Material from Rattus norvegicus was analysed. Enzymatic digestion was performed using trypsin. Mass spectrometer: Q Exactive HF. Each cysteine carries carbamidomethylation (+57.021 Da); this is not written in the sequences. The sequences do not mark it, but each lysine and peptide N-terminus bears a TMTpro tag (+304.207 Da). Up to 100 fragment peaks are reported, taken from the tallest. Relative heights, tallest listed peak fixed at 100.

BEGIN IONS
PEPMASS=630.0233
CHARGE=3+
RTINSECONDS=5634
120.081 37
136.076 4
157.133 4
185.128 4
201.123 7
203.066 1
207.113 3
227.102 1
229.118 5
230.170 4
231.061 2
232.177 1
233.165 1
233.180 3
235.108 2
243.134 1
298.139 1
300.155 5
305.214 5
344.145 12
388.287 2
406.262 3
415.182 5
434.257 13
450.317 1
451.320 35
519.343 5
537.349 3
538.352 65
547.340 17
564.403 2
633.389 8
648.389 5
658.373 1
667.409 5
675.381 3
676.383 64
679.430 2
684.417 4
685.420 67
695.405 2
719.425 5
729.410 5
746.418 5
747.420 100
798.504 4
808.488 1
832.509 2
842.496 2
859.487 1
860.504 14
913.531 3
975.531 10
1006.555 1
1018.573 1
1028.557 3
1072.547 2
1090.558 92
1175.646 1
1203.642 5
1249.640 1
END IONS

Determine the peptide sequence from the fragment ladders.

The uncharged mass of the precursor at m/z 630.0233 (3+) is 1887.048 Da.

We read the y series from the C-terminus, starting from water plus a proton (19.018):
y1 451.320: +432.302 = K(+304.21)
y2 538.352: +87.032 = S
y3 685.420: +147.068 = F
y4 798.504: +113.084 = L/I
y5 913.531: +115.027 = D
y6 1028.557: +115.026 = D
Difference between MH+ and the last y ion: 859.50 = an unread stretch

Reading the b ions from the N-terminus, with a proton (1.007) as the start:
b1 434.257: +433.250 = E with the terminal +304.21
b2 547.340: +113.083 = L/I
b3 676.383: +129.043 = E
b4 747.420: +71.037 = A
b5 860.504: +113.084 = L/I
b6 975.531: +115.027 = D
b7 1090.558: +115.027 = D
b8 1203.642: +113.084 = L/I
Taking water and the last b ion from MH+ leaves 666.40 = an unread stretch

ELEALDDIFSK matches; calculated mass 1887.049 Da. Telling L from I takes more than these masses.

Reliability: very strong, 99%
What each peak is:
imm F: 120.081
internal-AL-CO: 157.133
internal-AL: 185.128
internal-LD-CO: 201.123
internal-DD-CO: 203.066
internal-FS-CO: 207.113
internal-LD: 229.118
internal-DD: 231.061
internal-FS: 235.108
internal-LE: 243.134
internal-ALD: 300.155
tag ion: 305.214
internal-LDD: 344.145
a1: 406.262
internal-ALDD: 415.182
b1: 434.257
y1: 451.320
a2: 519.343
y2: 538.352
b2: 547.340
a3: 648.389
b3-H2O: 658.373
y3-H2O: 667.409
b3: 676.383
y3: 685.420
a4: 719.425
b4-H2O: 729.410
b4: 747.420
y4: 798.504
a5: 832.509
b5-H2O: 842.496
b5: 860.504
y5: 913.531
b6: 975.531
y6: 1028.557
b7-H2O: 1072.547
b7: 1090.558
a8: 1175.646
b8: 1203.642